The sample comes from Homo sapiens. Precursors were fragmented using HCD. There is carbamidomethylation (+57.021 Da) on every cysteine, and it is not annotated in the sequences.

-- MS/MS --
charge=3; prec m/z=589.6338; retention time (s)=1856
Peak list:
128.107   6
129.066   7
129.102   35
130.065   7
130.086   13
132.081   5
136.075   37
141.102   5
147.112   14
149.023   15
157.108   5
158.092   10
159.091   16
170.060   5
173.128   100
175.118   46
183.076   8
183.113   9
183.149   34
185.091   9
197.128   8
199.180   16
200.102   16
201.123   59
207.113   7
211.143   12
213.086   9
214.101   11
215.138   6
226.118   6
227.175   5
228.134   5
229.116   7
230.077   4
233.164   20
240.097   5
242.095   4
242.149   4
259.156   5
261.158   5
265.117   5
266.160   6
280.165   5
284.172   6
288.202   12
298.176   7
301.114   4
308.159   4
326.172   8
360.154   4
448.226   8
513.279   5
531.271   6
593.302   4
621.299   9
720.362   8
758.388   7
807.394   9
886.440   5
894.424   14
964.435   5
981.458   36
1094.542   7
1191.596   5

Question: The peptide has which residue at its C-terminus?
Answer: Arginine (R).

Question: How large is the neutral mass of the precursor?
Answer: In daltons, 1765.880, from (m/z − 1.00728) × 3.

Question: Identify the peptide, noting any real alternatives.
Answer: SLLFDPLSSSSSNKER, probability 0.99

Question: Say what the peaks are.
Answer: 173.128 = a2+, 201.123 = b2+, 175.118 = y1+, 981.458 = y9+, 894.424 = y8+, 158.092 = y1-NH3+, 183.113 = b2-H2O+, 807.394 = y7+, 326.172 = internal DPL, 720.362 = y6+, 1094.542 = y10+, 298.176 = internal PLS, 964.435 = y9-NH3+, 280.165 = internal PLS-H2O, 1191.596 = y11+, 157.108 = y1-H2O+, 360.154 = internal FDP, 308.159 = y5-H2O++

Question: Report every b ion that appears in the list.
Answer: b2.